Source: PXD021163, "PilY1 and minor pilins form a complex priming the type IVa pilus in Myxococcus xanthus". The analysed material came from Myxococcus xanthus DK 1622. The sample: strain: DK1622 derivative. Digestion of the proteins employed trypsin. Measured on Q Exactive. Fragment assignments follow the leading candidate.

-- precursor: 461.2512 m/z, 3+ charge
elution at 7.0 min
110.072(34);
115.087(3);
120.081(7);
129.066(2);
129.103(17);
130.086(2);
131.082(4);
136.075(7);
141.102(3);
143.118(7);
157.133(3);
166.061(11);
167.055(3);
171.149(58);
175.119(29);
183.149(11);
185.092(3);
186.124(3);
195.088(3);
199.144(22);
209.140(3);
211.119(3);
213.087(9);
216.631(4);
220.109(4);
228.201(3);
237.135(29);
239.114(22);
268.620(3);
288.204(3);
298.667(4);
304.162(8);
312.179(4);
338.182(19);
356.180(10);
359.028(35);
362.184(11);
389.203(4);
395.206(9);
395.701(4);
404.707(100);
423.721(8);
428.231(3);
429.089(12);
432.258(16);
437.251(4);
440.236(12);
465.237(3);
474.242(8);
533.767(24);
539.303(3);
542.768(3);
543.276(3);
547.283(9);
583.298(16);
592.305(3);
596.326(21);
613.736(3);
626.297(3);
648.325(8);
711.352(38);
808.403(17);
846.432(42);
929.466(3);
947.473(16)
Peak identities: [(110.072, "imm H"), (171.149, "a2"), (175.119, "y1"), (199.144, "b2"), (216.631, "y3²⁺"), (304.162, "y2"), (338.182, "VHT internal"), (362.184, "y9³⁺"), (395.206, "y10³⁺"), (423.721, "y7²⁺"), (428.231, "y11³⁺"), (432.258, "y3"), (437.251, "VVHT internal"), (465.237, "y8-H2O²⁺"), (474.242, "y8²⁺"), (533.767, "y9-H2O²⁺"), (542.768, "y9²⁺"), (543.276, "PTTDK internal"), (547.283, "y4"), (583.298, "y10-H2O²⁺"), (592.305, "y10²⁺"), (648.325, "y5"), (846.432, "y7"), (929.466, "y8-H2O"), (947.473, "y8")]
Best candidate: VVVHTPTTDKER
Reliability: almost certain
Mods: none
Formula: C59H100N18O20
Precursor error: -3.1 ppm
Bond coverage: 10 of 11
Organism: Myxococcus xanthus